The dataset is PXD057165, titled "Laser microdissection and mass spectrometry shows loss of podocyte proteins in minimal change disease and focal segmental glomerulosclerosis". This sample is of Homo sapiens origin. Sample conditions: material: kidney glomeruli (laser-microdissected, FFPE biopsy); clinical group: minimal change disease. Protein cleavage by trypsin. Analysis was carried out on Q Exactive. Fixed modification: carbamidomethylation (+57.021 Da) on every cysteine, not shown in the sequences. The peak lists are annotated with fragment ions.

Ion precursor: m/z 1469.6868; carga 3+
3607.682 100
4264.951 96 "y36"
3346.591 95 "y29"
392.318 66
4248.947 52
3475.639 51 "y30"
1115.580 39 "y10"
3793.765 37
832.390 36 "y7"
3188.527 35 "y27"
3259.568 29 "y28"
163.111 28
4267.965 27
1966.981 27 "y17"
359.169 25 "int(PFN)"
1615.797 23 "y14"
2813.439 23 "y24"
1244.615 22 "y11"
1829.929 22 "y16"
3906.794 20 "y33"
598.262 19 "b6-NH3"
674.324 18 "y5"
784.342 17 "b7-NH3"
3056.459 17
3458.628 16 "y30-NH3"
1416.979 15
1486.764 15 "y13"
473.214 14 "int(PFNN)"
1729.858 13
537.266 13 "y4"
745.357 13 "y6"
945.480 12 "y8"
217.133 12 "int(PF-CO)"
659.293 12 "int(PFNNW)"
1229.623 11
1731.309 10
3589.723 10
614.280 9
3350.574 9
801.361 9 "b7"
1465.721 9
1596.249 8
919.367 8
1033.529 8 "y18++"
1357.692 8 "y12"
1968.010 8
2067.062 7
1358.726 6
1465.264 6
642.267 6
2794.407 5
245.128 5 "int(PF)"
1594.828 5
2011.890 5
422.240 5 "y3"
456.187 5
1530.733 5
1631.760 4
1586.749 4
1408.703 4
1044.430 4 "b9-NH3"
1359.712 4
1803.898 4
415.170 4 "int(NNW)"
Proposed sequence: AAPFNNWMESAMEDLQDMFIVHTIEEIEGLISAHDQFK (prob. 0.99)
Formula: C196H292N48O62S3; Share of listed intensity explained: 60%; Measured neutral mass: 4406.039 Da; Order not shown by the fragments: P3-N5, N6-W7, M12-D14, L15-I20, T23-I24, G29-L30, Q36-K38